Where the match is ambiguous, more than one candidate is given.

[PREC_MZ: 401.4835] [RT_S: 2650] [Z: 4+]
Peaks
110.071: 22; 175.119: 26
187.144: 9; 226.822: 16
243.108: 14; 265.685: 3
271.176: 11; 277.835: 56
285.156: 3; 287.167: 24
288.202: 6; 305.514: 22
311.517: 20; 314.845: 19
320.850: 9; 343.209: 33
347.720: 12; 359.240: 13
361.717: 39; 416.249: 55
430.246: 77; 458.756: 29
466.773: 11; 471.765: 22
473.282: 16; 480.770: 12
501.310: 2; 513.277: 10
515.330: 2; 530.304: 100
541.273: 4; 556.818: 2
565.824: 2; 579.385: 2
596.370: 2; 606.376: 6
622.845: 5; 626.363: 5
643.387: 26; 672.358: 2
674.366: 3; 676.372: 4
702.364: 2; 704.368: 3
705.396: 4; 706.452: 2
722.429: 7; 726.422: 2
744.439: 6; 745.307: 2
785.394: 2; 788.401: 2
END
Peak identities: 175.119 is y_1+, 288.202 is y_2+, 359.240 is y_3+, 473.282 is y_4+, 530.304 is y_5+, 643.387 is y_6+, 744.439 is y_7+, 722.429 is b_4+, 361.717 is b_4++, 430.246 is b_5++, 287.167 is b_5+++, 480.770 is b_6++, 320.850 is b_6+++, 565.824 is b_8++, 622.845 is b_9++, 271.176 is y_2-NH3+, 513.277 is y_5-NH3+, 626.363 is y_6-NH3+, 726.422 is y_7-H2O+, 501.310 is b_2-NH3+, 705.396 is b_4-NH3+, 471.765 is b_6-H2O++, 556.818 is b_8-H2O++, 243.108 is int GNA, 285.156 is int LGN, 110.071 is imm(H)
Candidate sequences: {"(+304.21)-RGFGHTLGNALR": 0.99}
Modified residues: a TMTpro tag on the N-terminus
Chemical formula: C64[13C]7H116N22[15N]2O18
Calculated mass: 1601.9075 Da
Precursor mass error: -1.6 ppm
Backbone bonds with an ion: 8 of 11
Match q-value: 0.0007
Precursor neutral mass: 1601.905 Da
Order taken from the database: R1-G4

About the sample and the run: Digested with trypsin. The mass spectrometer was Orbitrap Fusion Lumos.